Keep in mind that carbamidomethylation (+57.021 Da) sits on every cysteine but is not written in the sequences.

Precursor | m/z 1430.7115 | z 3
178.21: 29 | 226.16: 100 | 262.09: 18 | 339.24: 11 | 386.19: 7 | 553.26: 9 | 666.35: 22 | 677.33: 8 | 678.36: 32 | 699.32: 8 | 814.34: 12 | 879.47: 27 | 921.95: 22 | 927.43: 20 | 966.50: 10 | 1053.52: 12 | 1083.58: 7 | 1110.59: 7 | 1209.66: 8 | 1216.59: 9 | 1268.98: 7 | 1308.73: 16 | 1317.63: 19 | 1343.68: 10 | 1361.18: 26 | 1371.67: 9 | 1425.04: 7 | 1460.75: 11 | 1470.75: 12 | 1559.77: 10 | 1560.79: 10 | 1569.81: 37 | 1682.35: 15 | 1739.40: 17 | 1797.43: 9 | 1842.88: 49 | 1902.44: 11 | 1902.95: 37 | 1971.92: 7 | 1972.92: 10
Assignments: y6 (678.36), y8 (966.50), y9 (1053.52), y10 (1216.59), y11 (1317.63), y13 (1559.77), y16 (1842.88), y16^2 (921.95), y17 (1971.92), y23^2 (1361.18), y29^2 (1682.35), y33^2 (1902.44), y35^3 (1343.68), b2 (262.09), b6 (699.32), b7 (814.34), b8 (927.43), b12 (1371.67), b13 (1470.75), b14 (1569.81), b12-H2O^2 (677.33), parent-NH3^3 (1425.04), int. PK (226.16), int. PLK (339.24), int. CPK (386.19), int. PKPDD (553.26), int. PKPDDL (666.35), y33^2 13C (1902.95), y17 13C (1972.92)
Suggested sequence: TCPKPDDLPFSIVVPLKTFYEPGEEITYSCKPGYVSR
Estimated confidence: 0.90
Competing matches: -
Modified residues: only the fixed ones; Formula: C196H297N45O59S2; Share of listed intensity explained: 79%; Observed mass: 4289.113 Da; Residues whose order the peaks leave open: T1-C2, P3-K4, P5-D6, P9-I12, P15-Y20, P22-E24, E25-I26, C30-K31, P32-R37

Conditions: Species of origin: Macaca mulatta. Experimental condition: material: depleted plasma; health: cortical injury of primary motor cortex; time: 14 days after injury (before second infusion). For digestion, trypsin was used. Instrument: Orbitrap Fusion Lumos; fragmentation: HCD.